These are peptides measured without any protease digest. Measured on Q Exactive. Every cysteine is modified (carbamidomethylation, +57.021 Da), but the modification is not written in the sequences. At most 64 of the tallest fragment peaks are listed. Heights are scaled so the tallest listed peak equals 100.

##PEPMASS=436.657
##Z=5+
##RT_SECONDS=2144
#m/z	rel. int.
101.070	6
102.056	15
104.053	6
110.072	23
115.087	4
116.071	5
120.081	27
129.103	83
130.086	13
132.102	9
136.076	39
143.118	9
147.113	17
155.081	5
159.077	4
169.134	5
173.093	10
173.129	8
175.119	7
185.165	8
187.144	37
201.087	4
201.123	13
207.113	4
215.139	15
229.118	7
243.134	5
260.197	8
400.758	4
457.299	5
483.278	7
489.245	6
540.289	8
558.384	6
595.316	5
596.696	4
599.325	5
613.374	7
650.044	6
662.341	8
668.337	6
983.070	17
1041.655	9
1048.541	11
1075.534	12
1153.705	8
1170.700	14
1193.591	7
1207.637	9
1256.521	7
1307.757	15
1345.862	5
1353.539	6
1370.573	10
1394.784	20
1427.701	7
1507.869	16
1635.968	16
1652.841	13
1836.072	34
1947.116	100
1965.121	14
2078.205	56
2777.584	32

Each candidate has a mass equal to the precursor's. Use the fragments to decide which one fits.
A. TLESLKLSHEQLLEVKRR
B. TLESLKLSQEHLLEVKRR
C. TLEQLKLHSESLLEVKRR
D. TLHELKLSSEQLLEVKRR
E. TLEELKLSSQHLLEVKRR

Option A. Matched b and y ions stand at 15 for A, 13 for B, 9 for C, 10 for D and 9 for E.

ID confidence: very high, 99%
Ion assignments: y16-H2O 1947.12 | y17 2078.21 | a2 187.14 | y15 1836.07 | H immonium 110.07 | y11 1394.78 | y16++ 983.07 | y13 1635.97 | y12 1507.87 | b2 215.14 | E immonium 102.06 | y10 1307.76 | y9 1170.70 | y16 1965.12 | int. SL 201.12 | y8 1041.66 | int. SL-CO 173.13 | y1 175.12 | int. EV 229.12 | y4 558.38 | Q immonium 101.07 | int. LE 243.13 | y7++ 457.30 | y6++ 400.76